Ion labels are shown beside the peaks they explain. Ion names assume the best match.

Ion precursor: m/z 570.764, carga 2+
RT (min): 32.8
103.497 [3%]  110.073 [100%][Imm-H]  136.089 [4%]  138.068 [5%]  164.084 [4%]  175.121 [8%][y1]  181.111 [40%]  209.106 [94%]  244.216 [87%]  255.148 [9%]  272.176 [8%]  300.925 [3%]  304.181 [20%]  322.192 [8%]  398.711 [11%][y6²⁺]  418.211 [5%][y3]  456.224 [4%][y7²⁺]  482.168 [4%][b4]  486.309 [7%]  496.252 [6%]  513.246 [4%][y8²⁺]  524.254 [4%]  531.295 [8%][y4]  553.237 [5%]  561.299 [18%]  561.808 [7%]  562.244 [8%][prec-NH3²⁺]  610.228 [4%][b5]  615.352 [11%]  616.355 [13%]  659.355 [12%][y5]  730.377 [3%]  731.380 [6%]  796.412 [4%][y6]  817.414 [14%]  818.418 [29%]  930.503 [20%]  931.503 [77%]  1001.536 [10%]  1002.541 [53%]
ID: DNDHQINER (0.98)
Calculated mass: 1139.4956 Da
Matched intensity: 23%
Cleavages seen: 7 of 8
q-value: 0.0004
Order taken from the database: N7-E8

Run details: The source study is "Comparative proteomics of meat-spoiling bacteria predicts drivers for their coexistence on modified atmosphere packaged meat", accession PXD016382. Experimental condition: material: bacterial cells; medium: meat simulation medium; time: exponential growth phase. Proteins were cut into peptides with trypsin. The instrument was Q Exactive HF-X, and the fragmentation method was HCD.